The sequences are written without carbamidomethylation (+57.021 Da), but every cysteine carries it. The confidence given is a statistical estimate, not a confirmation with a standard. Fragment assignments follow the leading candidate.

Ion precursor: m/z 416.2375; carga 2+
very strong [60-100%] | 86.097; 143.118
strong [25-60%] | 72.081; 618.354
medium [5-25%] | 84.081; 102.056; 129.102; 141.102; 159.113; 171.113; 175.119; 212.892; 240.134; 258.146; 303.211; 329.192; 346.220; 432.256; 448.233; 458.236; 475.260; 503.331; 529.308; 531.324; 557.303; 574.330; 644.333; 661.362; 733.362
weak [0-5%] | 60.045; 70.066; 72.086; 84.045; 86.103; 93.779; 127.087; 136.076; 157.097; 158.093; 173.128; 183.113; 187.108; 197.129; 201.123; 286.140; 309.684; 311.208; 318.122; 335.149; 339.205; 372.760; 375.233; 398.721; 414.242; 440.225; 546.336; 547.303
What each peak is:
m/z 175.12: y1
m/z 346.22: y2
m/z 475.26: y3
m/z 574.33: y4
m/z 661.36: y5
m/z 171.11: b2
m/z 258.15: b3
m/z 158.09: y1-NH3
m/z 329.19: y2-NH3
m/z 458.24: y3-NH3
m/z 557.30: y4-NH3
m/z 644.33: y5-NH3
m/z 240.13: b3-H2O
m/z 339.21: b4-H2O
m/z 143.12: a2
m/z 159.11: int. SV-CO
m/z 173.13: int. LS-CO
m/z 183.11: int. LS-H2O
m/z 187.11: int. SV
m/z 201.12: int. LS
m/z 60.05: imm(S)
m/z 72.08: imm(V)
m/z 84.05: imm(E-H2O)
m/z 86.10: imm(L/I)
m/z 102.06: imm(E)
Assignment: GLSVEK[Carbamyl]R
Reliability: 0.90
Other contenders: none found
Molecular formula: C34H62N12O12
Calculated monoisotopic mass: 830.4610 Da
Bonds covered: 5 of 6
Protein's organism: Dreissena polymorpha
Measured neutral mass: 830.460 Da
Residues whose order the peaks leave open: G1-L2

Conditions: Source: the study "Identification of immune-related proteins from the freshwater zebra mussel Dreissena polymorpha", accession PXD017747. The sample derives from Dreissena polymorpha. Protein cleavage by trypsin. Acquisition instrument: Q Exactive HF.